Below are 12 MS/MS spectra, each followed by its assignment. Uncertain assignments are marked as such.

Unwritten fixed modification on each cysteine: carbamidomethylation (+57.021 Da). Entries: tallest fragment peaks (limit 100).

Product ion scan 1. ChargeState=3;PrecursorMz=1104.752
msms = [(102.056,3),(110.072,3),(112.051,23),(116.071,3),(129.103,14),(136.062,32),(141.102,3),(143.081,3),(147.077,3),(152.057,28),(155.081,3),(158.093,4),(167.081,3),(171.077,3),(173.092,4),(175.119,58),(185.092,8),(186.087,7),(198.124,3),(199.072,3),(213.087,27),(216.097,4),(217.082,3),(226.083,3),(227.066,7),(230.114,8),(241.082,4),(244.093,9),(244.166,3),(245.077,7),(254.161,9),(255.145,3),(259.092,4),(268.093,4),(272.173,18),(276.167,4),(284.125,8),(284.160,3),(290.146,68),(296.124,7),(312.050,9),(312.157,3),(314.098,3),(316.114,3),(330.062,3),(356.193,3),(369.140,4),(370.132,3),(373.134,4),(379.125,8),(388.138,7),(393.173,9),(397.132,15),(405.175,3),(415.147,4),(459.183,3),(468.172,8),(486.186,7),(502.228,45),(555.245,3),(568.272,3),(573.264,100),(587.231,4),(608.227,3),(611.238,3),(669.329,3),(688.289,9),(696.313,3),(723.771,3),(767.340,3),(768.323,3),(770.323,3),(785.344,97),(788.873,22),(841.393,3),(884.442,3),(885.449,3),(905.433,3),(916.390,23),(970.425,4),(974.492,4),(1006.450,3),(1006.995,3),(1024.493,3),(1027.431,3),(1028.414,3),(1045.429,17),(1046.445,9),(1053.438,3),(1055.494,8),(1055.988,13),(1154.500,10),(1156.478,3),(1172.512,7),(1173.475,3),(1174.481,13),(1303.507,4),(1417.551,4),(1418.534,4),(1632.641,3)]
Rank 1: EDSTATGSKET(+79.97)T(+79.97)PDVGSANEEEMPDAPDDR at M+1
Conf.: very low, 25%
Other possibilities: EDSTATGS(+79.97)KETT(+79.97)PDVGSANEEEMPDAPDDR at M+1 (very low, 15%); EDSTAT(+79.97)GSKETT(+79.97)PDVGSANEEEMPDAPDDR at M+1 (very low, 10%); EDS(+79.97)TATGSKETT(+79.97)PDVGSANEEEMPDAPDDR at M+1 (very low, 10%); something unlisted (low, 40%)
Too few site-determining ions to place the modification firmly.
Labelled peaks under the best match:
a1: 102.056
int TA-H2O: 155.081
y1-NH3: 158.093
int TA: 173.092
y1: 175.119
int PD-CO: 185.092
int AN: 186.087
int PD: 213.087
int GSA: 216.097
a2: 217.082
int NE-H2O: 226.083
b2-H2O: 227.066
int ATG: 230.114
int EE-H2O: 241.082
int NE: 244.093
b2: 245.077
int EE: 259.092
int PDA: 284.125
y2: 290.146
int PDV: 312.157
b3-H2O: 314.098
int NEE: 373.134
int EEE: 388.138
y7++: 393.173
y3: 405.175
b4-H2O: 415.147
b5-H2O: 486.186
y4: 502.228
y5-H2O: 555.245
y5: 573.264
b6-H2O: 587.231
y6: 688.289
y7-H2O: 767.340
y7-NH3: 768.323
y7: 785.344
y8: 916.390
b10: 1006.450
y9-H2O: 1027.431
y9-NH3: 1028.414
y9: 1045.429
y10-H2O: 1156.478
y10: 1174.481
y11: 1303.507
y12: 1417.551
y15: 1632.641

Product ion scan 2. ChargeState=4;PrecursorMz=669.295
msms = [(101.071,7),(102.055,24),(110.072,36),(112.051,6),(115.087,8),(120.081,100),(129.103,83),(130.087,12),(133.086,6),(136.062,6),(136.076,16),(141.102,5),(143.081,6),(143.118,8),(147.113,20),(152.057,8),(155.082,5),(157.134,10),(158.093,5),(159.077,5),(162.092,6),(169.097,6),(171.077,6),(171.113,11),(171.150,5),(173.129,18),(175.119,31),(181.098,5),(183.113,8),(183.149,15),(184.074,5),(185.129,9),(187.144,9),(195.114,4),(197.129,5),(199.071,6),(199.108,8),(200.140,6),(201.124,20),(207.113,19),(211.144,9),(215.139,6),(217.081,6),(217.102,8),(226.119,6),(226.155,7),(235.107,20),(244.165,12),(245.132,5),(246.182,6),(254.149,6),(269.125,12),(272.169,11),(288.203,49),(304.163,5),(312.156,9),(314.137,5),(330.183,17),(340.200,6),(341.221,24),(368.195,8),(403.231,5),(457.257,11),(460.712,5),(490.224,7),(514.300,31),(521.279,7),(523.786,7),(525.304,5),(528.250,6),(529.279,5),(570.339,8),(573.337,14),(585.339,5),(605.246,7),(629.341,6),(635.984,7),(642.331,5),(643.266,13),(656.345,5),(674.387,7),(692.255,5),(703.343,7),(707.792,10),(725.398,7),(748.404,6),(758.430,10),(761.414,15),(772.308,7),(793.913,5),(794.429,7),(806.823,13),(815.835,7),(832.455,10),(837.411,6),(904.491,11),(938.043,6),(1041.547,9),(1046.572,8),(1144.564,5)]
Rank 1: AAS(+79.97)RHHYDYSDEESLASTGIDIR at M+1
Conf.: high, 90%
Other possibilities: AASRHHYDYS(+79.97)DEESLASTGIDIR at M+1 (very low, 5%)
Too few site-determining ions to place the modification firmly.
Theoretical neutral mass: 2672.1504 Da
Cleavages seen: 10 of 22
Stretches of unproven order: S3-S10, E12-L15, G19-I20
Labelled peaks under the best match:
imm E: 102.055
imm H: 110.072
a2: 115.087
imm Y: 136.076
b2: 143.081
y1-NH3: 158.093
y1: 175.119
y2: 288.203
y3: 403.231
b8-H3PO4++: 460.712
y5: 573.337
b6-H3PO4: 642.331
b11-H3PO4++: 643.266
y6: 674.387
b11++: 692.255
y13++: 703.343
b12-H3PO4++: 707.792
y7: 761.414
b13-H3PO4++: 772.308
b14-H3PO4++: 815.835
y8: 832.455

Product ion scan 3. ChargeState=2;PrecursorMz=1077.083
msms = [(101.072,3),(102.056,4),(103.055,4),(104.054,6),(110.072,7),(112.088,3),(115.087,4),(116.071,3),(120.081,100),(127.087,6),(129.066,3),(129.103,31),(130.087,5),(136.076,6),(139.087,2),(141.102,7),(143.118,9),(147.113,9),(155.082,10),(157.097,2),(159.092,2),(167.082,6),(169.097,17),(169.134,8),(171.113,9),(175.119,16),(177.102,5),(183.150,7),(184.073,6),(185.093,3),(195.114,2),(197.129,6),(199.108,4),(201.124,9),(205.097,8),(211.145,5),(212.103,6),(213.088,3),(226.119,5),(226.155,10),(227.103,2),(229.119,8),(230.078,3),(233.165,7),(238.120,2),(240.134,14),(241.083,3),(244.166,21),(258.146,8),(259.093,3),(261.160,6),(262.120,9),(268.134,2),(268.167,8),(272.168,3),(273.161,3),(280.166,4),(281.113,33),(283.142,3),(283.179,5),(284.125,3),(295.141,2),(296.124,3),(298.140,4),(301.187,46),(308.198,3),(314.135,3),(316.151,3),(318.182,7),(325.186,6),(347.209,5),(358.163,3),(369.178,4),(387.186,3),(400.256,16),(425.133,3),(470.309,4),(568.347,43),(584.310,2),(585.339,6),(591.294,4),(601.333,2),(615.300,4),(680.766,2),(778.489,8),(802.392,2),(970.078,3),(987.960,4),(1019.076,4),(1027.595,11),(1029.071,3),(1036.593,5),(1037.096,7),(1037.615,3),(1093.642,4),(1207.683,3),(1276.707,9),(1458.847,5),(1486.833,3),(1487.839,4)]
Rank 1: DSIIRPANLLNS(+79.97)PIPAVGPK at M+1
Conf.: very high, 99%
Theoretical neutral mass: 2151.1453 Da
Cleavages seen: 11 of 19
Stretches of unproven order: S2-I3, I4-R5, P6-L10, P13-I14, P15-A16
Labelled peaks:
imm R-NH3: 112.088
y1-H2O: 129.103
y1-NH3: 130.087
y1: 147.113
y2-H2O: 226.155
y2: 244.166
int PAV: 268.167
int PAN: 283.142
y3-H2O: 283.179
b3-H2O: 298.140
y3: 301.187
int PIP: 308.198
b3: 316.151
int PAVG: 325.186
y4: 400.256
int SIIR: 470.309
y6: 568.347
b5: 585.339
y8: 778.489
y19-H3PO4++: 970.078
y19++: 1019.076
precursor-H3PO4++: 1027.595
b10: 1093.642
b11: 1207.683
b12-H3PO4: 1276.707
b14-H3PO4: 1486.833
b14-H3PO4 M+1: 1487.839

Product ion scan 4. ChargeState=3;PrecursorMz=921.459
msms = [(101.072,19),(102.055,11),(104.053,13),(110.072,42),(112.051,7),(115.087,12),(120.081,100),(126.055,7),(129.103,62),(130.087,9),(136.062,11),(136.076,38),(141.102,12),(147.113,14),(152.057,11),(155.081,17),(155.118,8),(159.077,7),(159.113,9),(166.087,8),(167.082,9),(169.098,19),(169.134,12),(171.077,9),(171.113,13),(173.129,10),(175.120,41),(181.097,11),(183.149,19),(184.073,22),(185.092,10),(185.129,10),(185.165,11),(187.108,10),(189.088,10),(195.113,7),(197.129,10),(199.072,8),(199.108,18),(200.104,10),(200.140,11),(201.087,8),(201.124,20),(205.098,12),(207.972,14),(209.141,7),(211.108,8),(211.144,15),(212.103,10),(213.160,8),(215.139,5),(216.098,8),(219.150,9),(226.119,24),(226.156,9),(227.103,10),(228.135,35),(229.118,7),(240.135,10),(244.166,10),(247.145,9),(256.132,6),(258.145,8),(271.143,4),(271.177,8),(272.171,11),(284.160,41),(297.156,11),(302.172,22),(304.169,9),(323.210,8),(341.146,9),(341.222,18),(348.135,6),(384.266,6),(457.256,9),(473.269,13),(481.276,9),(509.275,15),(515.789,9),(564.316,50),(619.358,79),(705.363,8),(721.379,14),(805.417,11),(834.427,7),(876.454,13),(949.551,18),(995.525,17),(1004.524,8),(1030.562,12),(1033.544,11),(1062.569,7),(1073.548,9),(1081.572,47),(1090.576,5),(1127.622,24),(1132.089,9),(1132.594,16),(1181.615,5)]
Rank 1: KAALLNGDET(+79.97)PAGDAEPPKADPTFVR at M+2
Conf.: moderate, 75%
Other possibilities: something unlisted (very low, 25%)
Labelled peaks:
imm E: 102.055
imm F: 120.081
y1: 175.120
b2: 200.140
int PAG: 226.119
b3: 271.177
int PPK: 323.210
int PAGD: 341.146
int LLN: 341.222
b4: 384.266
int PPKAD: 509.275
y9++: 515.789
y10++: 564.316
y5: 619.358
y7: 805.417
y16++: 834.427
b10-H3PO4: 995.525
y9: 1030.562
y10: 1127.622

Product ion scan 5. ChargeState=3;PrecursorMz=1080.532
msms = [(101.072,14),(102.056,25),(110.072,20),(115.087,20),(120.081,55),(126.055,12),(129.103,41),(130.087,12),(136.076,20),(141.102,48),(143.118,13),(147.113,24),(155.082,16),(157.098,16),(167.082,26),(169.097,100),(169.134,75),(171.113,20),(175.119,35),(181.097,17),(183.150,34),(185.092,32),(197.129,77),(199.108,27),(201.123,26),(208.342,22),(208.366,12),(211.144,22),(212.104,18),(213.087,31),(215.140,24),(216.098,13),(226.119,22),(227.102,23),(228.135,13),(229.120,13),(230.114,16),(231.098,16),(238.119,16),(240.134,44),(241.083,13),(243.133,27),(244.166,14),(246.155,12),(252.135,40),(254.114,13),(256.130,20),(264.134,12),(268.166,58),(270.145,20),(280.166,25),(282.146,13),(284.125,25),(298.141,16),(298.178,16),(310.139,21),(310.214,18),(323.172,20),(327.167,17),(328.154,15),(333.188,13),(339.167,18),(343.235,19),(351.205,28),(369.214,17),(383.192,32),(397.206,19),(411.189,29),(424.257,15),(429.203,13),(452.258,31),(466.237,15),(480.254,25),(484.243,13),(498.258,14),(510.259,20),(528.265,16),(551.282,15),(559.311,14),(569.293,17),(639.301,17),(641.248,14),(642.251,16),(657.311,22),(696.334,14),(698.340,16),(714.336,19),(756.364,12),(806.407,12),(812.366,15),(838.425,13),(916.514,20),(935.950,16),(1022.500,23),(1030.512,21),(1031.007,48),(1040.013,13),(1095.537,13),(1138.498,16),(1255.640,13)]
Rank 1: no peptide assigned

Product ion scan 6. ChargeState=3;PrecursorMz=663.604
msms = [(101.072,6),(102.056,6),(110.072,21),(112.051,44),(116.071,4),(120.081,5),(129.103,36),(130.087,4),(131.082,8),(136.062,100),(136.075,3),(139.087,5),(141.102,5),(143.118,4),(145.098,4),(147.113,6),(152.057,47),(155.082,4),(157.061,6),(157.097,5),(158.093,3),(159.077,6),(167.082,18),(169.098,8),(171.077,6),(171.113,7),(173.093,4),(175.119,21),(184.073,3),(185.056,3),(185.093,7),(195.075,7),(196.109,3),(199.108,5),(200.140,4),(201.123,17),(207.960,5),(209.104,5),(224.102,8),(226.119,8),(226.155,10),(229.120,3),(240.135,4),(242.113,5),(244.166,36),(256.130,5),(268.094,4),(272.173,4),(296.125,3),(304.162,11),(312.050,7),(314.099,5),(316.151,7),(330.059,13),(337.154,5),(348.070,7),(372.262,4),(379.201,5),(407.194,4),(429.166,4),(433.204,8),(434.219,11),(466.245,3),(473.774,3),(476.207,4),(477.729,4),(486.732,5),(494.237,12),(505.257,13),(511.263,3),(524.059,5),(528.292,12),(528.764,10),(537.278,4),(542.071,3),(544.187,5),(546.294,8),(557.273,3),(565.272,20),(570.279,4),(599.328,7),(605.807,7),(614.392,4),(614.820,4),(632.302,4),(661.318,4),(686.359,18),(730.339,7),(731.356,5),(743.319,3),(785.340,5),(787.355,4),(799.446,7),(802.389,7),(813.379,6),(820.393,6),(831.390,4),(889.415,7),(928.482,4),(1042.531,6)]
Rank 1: KAPTDDDESTTS(+79.97)DIEER
Conf.: low, 40%
Other possibilities: KAPTDDDES(+79.97)TTSDIEER (very low, 20%); KAPTDDDESTT(+79.97)SDIEER (very low, 10%); KAPTDDDEST(+79.97)TSDIEER (very low, 10%); something unlisted (very low, 20%)
Too few site-determining ions to place the modification firmly.
Labelled peaks under the best match:
imm E: 102.056
y1-NH3: 158.093
y1: 175.119
b2: 200.140
y2: 304.162
y3: 433.204
y4: 546.294
y5: 661.318
y6-H3PO4: 730.339
b7: 743.319
y7-H3PO4: 831.390

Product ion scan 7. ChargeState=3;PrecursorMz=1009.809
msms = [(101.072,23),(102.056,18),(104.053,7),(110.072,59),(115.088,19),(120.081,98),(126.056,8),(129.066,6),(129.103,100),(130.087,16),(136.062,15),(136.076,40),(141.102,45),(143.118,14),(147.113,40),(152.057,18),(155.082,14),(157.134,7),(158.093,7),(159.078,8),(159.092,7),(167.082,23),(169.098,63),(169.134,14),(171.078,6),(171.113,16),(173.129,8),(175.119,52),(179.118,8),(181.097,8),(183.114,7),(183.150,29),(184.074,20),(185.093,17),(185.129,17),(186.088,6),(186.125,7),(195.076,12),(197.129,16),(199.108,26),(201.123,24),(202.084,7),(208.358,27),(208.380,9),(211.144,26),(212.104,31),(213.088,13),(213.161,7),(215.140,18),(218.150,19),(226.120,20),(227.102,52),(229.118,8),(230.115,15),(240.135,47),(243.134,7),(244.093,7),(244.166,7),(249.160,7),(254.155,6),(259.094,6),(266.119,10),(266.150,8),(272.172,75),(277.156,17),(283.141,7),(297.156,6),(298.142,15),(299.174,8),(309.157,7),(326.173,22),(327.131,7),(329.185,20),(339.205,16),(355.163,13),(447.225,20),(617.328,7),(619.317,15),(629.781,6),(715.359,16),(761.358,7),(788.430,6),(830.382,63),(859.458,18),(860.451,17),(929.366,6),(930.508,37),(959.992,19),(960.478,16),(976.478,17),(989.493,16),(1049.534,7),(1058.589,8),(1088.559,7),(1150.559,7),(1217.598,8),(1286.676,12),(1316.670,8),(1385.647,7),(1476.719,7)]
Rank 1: S(+79.97)RPSSAFDPNDTAGLEELKAELAAQEAK at M+2
Conf.: moderate, 65%
Other possibilities: SRPS(+79.97)SAFDPNDTAGLEELKAELAAQEAK at M+2 (very low, 10%); SRPSS(+79.97)AFDPNDTAGLEELKAELAAQEAK at M+2 (very low, 10%); something unlisted (very low, 15%)
Too few site-determining ions to place the modification firmly.
Labelled peaks under the best match:
imm Q: 101.072
imm E: 102.056
imm F: 120.081
y1-H2O: 129.103
y1-NH3: 130.087
y1: 147.113
y2-NH3: 201.123
y2: 218.150
y3-H2O: 329.185
y6: 617.328
b7-H3PO4: 715.359
b8-H3PO4: 830.382
y8: 859.458
precursor-H3PO4+++: 976.478
y20++: 1049.534
y10: 1058.589

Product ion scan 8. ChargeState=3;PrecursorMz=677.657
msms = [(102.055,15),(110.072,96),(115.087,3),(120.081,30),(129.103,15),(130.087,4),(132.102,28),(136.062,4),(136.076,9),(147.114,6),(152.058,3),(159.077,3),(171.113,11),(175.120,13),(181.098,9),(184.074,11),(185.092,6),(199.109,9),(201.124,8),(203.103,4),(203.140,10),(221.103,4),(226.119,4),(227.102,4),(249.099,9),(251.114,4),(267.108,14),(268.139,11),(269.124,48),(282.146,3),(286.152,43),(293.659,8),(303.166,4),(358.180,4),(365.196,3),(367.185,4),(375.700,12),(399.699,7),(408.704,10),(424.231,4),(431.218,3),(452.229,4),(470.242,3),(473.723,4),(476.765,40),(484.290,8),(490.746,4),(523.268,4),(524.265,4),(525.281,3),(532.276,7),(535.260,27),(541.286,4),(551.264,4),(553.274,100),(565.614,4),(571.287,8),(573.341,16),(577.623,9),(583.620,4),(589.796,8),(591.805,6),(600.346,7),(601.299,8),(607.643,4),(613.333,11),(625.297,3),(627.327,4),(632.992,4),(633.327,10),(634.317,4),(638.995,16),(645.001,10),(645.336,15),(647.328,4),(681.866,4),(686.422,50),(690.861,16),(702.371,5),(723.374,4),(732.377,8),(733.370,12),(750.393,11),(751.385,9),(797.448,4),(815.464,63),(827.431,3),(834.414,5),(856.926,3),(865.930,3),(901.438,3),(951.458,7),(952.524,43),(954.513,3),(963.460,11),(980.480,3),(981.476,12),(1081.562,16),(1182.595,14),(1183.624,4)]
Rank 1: ERPST(+79.97)PTTEHELRVDAL
Conf.: moderate, 80%
Other possibilities: ERPSTPT(+79.97)TEHELRVDAL (very low, 15%)
Too few site-determining ions to place the modification firmly.
Labelled peaks under the best match:
a1: 102.055
imm H: 110.072
y1: 132.102
int PT-CO: 171.113
int PT-H2O: 181.098
int PS: 185.092
int PT: 199.109
int TT: 203.103
y2: 203.140
int EH-H2O: 249.099
int EH: 267.108
b2-H2O: 268.139
b2-NH3: 269.124
b2: 286.152
b3-H2O: 365.196
b4-H2O: 452.229
b4: 470.242
y8++: 476.765
int LRVD: 484.290
y9-H2O++: 532.276
y9++: 541.286
b5-H3PO4: 553.274
y5: 573.341
y10++: 591.805
y11-H2O++: 633.327
precursor-H3PO4+++: 645.001
precursor-H3PO4+++ M+1: 645.336
y6: 686.422
y12++: 690.861
y13-H3PO4++: 732.377
y7-H2O: 797.448
y7: 815.464
b15-H3PO4++: 865.930
b16-H3PO4++: 901.438
y16++: 951.458
y8: 952.524
y9: 1081.562

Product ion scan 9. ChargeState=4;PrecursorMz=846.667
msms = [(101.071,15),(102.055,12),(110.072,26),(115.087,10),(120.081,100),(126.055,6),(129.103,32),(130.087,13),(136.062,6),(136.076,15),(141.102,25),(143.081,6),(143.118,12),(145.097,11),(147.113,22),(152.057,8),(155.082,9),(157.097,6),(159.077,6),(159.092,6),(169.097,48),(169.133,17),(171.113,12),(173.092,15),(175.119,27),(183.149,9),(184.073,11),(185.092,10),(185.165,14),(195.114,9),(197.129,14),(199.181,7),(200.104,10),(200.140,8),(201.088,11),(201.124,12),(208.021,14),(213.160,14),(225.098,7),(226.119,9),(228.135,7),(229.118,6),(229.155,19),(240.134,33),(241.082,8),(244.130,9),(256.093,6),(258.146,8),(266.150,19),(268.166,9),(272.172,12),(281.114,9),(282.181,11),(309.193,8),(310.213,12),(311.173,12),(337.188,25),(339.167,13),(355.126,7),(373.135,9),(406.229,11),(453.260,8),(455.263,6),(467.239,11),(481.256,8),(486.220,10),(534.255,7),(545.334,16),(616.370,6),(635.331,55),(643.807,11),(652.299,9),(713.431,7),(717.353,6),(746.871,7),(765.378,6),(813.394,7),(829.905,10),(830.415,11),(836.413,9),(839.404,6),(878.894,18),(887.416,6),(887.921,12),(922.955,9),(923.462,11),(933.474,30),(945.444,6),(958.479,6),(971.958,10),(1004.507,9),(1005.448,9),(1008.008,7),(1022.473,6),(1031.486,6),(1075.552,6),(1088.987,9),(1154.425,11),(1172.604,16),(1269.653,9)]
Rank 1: LVMHSSVESERPAS(+79.97)PSPAVAPPAAPAIMDSTAK at M+2
Conf.: very low, 30%
Other possibilities: LVMHSS(+79.97)VESERPASPSPAVAPPAAPAIMDSTAK at M+2 (very low, 25%); LVMHS(+79.97)SVESERPASPSPAVAPPAAPAIMDSTAK at M+2 (very low, 20%); LVMHSSVES(+79.97)ERPASPSPAVAPPAAPAIMDSTAK at M+2 (very low, 10%); something unlisted (very low, 15%)
Too few site-determining ions to place the modification firmly.
Labelled peaks under the best match:
imm E: 102.055
imm H: 110.072
y1-H2O: 129.103
y1-NH3: 130.087
y1: 147.113
a2: 185.165
y2-H2O: 200.140
y2-NH3: 201.124
b2: 213.160
int PAA: 240.134
int APP: 266.150
int PAV: 268.166
int PAI: 282.181
int AAPA: 311.173
int APPA: 337.188
y4: 406.229
y9++: 467.239
b4: 481.256
y13++: 635.331
y6: 652.299
b14-H3PO4++: 746.871
y7: 765.378
y8: 836.413
b16-H2O++: 878.894
b18-H3PO4++: 922.955
b18-H3PO4++ M+1: 923.462
y9: 933.474
y10: 1004.507
b20-H3PO4++: 1008.008
y11: 1075.552
y12: 1172.604
y13: 1269.653

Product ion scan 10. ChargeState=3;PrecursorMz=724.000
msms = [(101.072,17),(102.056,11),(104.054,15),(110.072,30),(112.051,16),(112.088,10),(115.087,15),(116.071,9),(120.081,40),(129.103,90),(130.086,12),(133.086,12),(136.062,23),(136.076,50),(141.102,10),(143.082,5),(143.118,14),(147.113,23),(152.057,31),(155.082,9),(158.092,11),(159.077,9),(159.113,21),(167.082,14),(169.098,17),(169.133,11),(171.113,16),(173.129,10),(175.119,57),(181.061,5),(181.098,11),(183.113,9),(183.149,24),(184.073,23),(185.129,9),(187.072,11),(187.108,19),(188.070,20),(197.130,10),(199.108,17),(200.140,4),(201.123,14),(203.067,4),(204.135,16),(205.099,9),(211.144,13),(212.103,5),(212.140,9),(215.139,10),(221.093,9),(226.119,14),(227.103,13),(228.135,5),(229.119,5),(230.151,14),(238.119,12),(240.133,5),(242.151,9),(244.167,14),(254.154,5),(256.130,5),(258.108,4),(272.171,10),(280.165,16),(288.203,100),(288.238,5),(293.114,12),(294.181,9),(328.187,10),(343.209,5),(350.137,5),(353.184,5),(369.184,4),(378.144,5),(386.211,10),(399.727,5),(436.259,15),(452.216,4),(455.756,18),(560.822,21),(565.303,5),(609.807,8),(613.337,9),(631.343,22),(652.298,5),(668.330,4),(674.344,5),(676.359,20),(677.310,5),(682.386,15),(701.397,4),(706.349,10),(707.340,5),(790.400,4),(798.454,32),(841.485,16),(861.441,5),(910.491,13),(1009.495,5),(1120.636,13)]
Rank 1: VDS(+79.97)PALDMSM(+15.99)NIPTLTPNR at M+2
Conf.: very low, 35%
Other possibilities: VDS(+79.97)PALDM(+15.99)SMNIPTLTPNR at M+2 (very low, 25%); something unlisted (low, 40%)
Too few site-determining ions to place the modification firmly.
Labelled peaks under the best match:
imm M: 104.054
imm R-NH3: 112.088
y1-NH3: 158.092
y1: 175.119
a2: 187.108
y3-NH3: 369.184
y3: 386.211
y7++: 399.727
b5-H3PO4: 452.216
b6-H3PO4: 565.303
y6: 701.397
y7: 798.454

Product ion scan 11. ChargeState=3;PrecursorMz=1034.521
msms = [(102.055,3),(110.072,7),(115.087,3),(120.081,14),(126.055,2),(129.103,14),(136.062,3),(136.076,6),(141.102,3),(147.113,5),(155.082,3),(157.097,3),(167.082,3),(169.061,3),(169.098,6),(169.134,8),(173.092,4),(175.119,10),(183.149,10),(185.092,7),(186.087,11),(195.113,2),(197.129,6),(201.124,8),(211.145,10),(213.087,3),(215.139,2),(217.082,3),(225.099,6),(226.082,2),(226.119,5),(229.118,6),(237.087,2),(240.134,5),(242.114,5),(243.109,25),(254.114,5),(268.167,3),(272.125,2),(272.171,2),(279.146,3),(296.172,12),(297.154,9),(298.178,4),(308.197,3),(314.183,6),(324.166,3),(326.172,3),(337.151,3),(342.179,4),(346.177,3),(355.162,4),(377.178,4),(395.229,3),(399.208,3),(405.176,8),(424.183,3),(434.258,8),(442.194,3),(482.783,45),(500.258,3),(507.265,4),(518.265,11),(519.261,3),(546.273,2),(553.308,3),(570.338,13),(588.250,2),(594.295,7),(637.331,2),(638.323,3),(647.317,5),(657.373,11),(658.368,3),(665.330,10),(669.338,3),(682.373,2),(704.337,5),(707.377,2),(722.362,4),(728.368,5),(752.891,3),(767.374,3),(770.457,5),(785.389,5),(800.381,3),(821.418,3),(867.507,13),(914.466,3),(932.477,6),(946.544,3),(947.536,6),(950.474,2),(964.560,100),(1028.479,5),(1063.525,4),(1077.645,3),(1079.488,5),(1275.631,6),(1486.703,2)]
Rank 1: TAS(+79.97)YLFGPLM(+15.99)GTLDPSSTSIPPLSPGLQR at M+2
Conf.: very low, 35%
Other possibilities: TASYLFGPLM(+15.99)GTLDPSS(+79.97)TSIPPLSPGLQR at M+2 (very low, 15%); TASYLFGPLM(+15.99)GTLDPSST(+79.97)SIPPLSPGLQR at M+2 (very low, 10%); TASYLFGPLM(+15.99)GTLDPS(+79.97)STSIPPLSPGLQR at M+2 (very low, 10%); something unlisted (very low, 30%)
Too few site-determining ions to place the modification firmly.
Labelled peaks under the best match:
imm F: 120.081
imm Y: 136.076
b2-H2O: 155.082
int PS-CO: 157.097
int PS-H2O: 167.082
b2: 173.092
y1: 175.119
int PL-CO: 183.149
int PS: 185.092
int PP: 195.113
int TL-H2O: 197.129
int SI: 201.124
int PL: 211.145
int DP: 213.087
int TL: 215.139
int LD: 229.118
b3-H3PO4: 242.114
int PSS-H2O: 254.114
int GPL: 268.167
int PSS: 272.125
int SIP: 298.178
int IPP: 308.197
int LDP: 326.172
int SIPP: 395.229
b4-H3PO4: 405.176
y8++: 434.258
y9++: 482.783
b5-H3PO4: 518.265
y5-NH3: 553.308
y5: 570.338
y6: 657.373
b6-H3PO4: 665.330
y7: 770.457
y8: 867.507
y9-H2O: 946.544
y9-NH3: 947.536
y9: 964.560
y10: 1077.645

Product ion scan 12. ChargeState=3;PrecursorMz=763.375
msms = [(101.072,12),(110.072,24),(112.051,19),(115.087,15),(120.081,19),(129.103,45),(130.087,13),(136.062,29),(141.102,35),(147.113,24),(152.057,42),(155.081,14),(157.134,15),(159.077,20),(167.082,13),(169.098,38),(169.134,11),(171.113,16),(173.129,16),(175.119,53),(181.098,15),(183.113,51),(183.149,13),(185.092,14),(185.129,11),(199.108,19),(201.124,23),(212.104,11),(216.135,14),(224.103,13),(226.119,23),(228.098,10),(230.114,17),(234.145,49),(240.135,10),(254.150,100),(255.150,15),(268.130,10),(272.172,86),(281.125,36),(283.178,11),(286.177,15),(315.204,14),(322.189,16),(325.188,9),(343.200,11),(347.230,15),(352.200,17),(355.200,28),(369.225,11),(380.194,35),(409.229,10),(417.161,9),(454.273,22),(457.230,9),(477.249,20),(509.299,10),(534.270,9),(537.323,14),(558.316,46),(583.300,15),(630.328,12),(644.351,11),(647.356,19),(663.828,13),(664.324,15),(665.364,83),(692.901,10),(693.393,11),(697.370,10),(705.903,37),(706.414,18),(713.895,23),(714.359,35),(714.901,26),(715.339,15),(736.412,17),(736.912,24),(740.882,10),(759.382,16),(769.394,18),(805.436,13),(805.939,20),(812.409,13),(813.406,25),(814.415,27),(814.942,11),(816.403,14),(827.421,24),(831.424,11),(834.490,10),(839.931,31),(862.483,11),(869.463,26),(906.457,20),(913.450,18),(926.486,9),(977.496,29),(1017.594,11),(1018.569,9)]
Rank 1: LSAAPAPTSTTTIAHSNNIS(+79.97)PR at M+1
Conf.: moderate, 80%
Other possibilities: LSAAPAPTSTTTIAHS(+79.97)NNISPR at M+1 (very low, 5%)
Too few site-determining ions to place the modification firmly.
Labelled peaks under the best match:
imm H: 110.072
a2: 173.129
y1: 175.119
b2-H2O: 183.113
b2: 201.124
int SAA-H2O: 212.104
int SAA: 230.114
int AAP: 240.135
b3-H2O: 254.150
y2-NH3: 255.150
y2: 272.172
int TIA: 286.177
a4: 315.204
int IAH: 322.189
b4-H2O: 325.188
b4: 343.200
y4-H3PO4: 454.273
y13-H3PO4++: 697.370
y14-H3PO4++: 740.882
y7-H3PO4: 769.394
y16-H3PO4++: 839.931
y8-H3PO4: 906.457
y9-H3PO4: 977.496

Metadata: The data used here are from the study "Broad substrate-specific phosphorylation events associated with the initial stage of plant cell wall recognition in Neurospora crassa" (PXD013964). Source species: Neurospora crassa. Proteolysis: trypsin. The instrument was Q Exactive.